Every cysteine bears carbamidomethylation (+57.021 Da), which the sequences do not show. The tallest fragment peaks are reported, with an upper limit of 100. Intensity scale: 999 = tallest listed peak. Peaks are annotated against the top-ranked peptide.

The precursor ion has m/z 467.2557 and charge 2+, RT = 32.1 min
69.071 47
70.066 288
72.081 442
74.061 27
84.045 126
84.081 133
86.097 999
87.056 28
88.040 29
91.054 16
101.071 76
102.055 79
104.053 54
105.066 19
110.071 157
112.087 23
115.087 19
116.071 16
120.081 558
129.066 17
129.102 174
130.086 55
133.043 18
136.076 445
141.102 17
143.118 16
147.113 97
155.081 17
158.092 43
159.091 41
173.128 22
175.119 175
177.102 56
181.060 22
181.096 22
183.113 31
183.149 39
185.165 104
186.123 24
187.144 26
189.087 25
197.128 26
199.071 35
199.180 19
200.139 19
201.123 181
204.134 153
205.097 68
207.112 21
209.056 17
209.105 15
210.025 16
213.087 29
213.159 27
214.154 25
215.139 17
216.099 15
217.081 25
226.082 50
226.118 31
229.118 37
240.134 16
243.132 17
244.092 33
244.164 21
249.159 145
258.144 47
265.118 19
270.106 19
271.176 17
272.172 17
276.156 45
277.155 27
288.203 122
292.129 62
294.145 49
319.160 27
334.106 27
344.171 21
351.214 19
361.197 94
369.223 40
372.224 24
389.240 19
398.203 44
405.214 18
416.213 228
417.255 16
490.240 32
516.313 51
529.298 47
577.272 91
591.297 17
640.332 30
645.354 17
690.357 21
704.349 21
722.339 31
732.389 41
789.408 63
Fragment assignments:
- y1, 147.11
- y2, 204.13
- y3, 319.16
- y4, 416.21
- y5, 529.30
- b2, 277.16
- b3, 405.21
- y1-H2O, 129.10
- y1-NH3, 130.09
- y2-H2O, 186.12
- y4-H2O, 398.20
- y6-NH3, 640.33
- a2, 249.16
- internal-PDG, 270.11
- immonium P, 70.07
- immonium Q-NH3, 84.05
- immonium K-NH3, 84.08
- immonium L/I, 86.10
- immonium D, 88.04
- immonium Q, 101.07
- immonium Y, 136.08
Best match: IYQLPDGK
Assignment confidence: 0.99
Lower-ranked matches: none close
Modifications: none | Chemical formula: C43H68N10O13 | Theoretical neutral mass: 932.4967 Da | Mass error: +0.1 ppm | Cleavages seen: 6 of 7 | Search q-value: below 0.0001 | Neutral mass: 932.497 Da | Stretches of unproven order: I1-Y2

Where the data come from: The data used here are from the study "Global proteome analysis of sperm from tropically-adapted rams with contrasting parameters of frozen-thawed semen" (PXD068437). The biological source of the sample is Ovis aries. Label-free shotgun proteomics of sperm from tropically adapted hair rams classified as high or low semen freezability based on the loss of post-thaw motility. Each ram contributed two pooled sperm samples, from odd- and even-numbered collection days, each run in technical duplicate. The aim was to find proteins linked to sperm cryotolerance. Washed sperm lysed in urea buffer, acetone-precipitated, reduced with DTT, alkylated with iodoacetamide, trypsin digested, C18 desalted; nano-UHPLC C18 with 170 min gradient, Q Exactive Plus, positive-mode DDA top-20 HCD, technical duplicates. Protease used: trypsin. Measured on Q Exactive Plus.